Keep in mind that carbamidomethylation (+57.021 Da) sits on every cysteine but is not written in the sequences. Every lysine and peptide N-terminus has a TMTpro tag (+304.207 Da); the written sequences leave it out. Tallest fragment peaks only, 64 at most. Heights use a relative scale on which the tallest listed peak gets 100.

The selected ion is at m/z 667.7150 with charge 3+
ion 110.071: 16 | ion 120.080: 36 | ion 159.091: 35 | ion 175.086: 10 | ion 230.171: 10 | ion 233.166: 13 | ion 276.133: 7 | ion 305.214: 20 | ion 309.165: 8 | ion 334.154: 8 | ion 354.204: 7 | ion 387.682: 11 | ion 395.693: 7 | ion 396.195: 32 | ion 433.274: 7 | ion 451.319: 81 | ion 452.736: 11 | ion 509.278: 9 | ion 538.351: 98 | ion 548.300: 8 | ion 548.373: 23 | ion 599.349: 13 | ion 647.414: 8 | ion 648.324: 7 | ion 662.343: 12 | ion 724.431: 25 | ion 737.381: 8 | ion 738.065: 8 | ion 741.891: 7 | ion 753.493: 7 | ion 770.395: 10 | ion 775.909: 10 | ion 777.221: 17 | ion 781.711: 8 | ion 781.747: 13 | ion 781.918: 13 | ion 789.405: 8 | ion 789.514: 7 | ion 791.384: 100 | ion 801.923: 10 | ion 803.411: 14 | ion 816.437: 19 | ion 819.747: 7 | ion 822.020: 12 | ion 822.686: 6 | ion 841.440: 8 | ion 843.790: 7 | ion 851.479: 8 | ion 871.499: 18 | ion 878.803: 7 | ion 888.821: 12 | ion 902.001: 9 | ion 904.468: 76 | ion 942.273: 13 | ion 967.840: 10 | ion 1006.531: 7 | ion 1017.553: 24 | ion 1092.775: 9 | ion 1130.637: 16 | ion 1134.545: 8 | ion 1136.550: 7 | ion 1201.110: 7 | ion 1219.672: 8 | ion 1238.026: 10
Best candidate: QDNEILIFWSK
Confidence: 0.99
Modified residues: only the fixed ones; Formula: C81[13C]14H147N17[15N]4O25; Calculated mass: 2000.1228 Da; Precursor error: +0.2 ppm; Matched intensity: 53%; Bonds covered: 10 of 10; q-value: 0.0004; Species: Homo sapiens
Marked peaks:
ion 110.071: 16 [unassigned] | ion 120.080: 36 [Imm-F] | ion 159.091: 35 [Imm-W] | ion 175.086: 10 [unassigned] | ion 230.171: 10 [unassigned] | ion 233.166: 13 [unassigned] | ion 276.133: 7 [unassigned] | ion 305.214: 20 [whole tag] | ion 309.165: 8 [unassigned] | ion 334.154: 8 [int. FW] | ion 354.204: 7 [y(3)-NH3^2] | ion 387.682: 11 [unassigned] | ion 395.693: 7 [unassigned] | ion 396.195: 32 [unassigned] | ion 433.274: 7 [b(1)] | ion 451.319: 81 [y(1)] | ion 452.736: 11 [unassigned] | ion 509.278: 9 [unassigned] | ion 538.351: 98 [y(2)] | ion 548.300: 8 [b(2)] | ion 548.373: 23 [unassigned] | ion 599.349: 13 [unassigned] | ion 647.414: 8 [unassigned] | ion 648.324: 7 [unassigned] | ion 662.343: 12 [b(3)] | ion 724.431: 25 [y(3)] | ion 737.381: 8 [unassigned] | ion 738.065: 8 [unassigned] | ion 741.891: 7 [unassigned] | ion 753.493: 7 [unassigned] | ion 770.395: 10 [unassigned] | ion 775.909: 10 [unassigned] | ion 777.221: 17 [unassigned] | ion 781.711: 8 [unassigned] | ion 781.747: 13 [unassigned] | ion 781.918: 13 [unassigned] | ion 789.405: 8 [unassigned] | ion 789.514: 7 [unassigned] | ion 791.384: 100 [b(4)] | ion 801.923: 10 [unassigned] | ion 803.411: 14 [unassigned] | ion 816.437: 19 [unassigned] | ion 819.747: 7 [unassigned] | ion 822.020: 12 [unassigned] | ion 822.686: 6 [unassigned] | ion 841.440: 8 [unassigned] | ion 843.790: 7 [unassigned] | ion 851.479: 8 [unassigned] | ion 871.499: 18 [y(4)] | ion 878.803: 7 [unassigned] | ion 888.821: 12 [unassigned] | ion 902.001: 9 [unassigned] | ion 904.468: 76 [b(5)] | ion 942.273: 13 [unassigned] | ion 967.840: 10 [unassigned] | ion 1006.531: 7 [unassigned] | ion 1017.553: 24 [b(6)] | ion 1092.775: 9 [unassigned] | ion 1130.637: 16 [b(7)] | ion 1134.545: 8 [unassigned] | ion 1136.550: 7 [unassigned] | ion 1201.110: 7 [unassigned] | ion 1219.672: 8 [unassigned] | ion 1238.026: 10 [unassigned]

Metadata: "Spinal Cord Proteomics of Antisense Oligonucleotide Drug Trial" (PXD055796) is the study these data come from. The sample was obtained from Homo sapiens. Conditions of this sample: run type: fraction series; material: spinal cord tissue; extract: high-pH reversed-phase peptide fraction; fraction: 05. Peptides were generated by digestion with trypsin. Instrument: Orbitrap Astral, HCD.